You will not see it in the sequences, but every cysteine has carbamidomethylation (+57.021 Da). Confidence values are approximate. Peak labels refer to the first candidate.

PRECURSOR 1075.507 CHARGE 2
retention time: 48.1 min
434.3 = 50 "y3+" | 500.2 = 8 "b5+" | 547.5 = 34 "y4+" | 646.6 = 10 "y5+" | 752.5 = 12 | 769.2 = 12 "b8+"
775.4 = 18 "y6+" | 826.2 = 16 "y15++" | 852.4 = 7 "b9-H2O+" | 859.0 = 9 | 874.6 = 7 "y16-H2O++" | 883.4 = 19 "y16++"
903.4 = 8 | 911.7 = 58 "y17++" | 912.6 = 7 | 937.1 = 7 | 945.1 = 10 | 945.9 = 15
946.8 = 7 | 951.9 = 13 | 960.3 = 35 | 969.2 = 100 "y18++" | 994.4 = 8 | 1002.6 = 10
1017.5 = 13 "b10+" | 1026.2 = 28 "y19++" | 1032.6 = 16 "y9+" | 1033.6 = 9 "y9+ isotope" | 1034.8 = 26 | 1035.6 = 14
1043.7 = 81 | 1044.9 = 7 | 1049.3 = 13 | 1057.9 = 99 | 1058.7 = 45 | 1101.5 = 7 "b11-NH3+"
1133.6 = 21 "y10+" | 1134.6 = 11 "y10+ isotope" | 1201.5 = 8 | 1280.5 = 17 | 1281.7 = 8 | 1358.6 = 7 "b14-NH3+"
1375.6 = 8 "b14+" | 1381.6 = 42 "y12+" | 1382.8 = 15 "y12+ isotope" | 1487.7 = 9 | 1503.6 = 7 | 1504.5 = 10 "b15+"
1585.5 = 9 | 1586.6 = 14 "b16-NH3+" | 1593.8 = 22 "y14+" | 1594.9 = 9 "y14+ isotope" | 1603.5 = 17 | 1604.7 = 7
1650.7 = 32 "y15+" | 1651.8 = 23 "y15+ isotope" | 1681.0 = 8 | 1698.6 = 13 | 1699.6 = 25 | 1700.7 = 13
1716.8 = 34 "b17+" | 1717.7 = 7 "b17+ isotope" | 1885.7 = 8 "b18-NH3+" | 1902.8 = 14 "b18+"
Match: VNNGN[+0.9840]GPDTM[+15.9949]TSGLEVIWTK [moderate, 75%]; or VNN[+0.9840]GNGPDTM[+15.9949]TSGLEVIWTK [very weak, 20%]

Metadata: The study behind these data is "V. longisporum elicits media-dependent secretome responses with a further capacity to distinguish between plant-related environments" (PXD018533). Source species: Verticillium longisporum. Sample details: strain: Vl43; material: culture supernatant (exoproteome); medium: simulated xylem medium; time: 4 days in test medium after 4 days pre-culture. enzyme=trypsin. Spectra were acquired by CID fragmentation; the instrument was LTQ Orbitrap Velos. Low-resolution MS/MS; allow 0.5 m/z on fragment masses.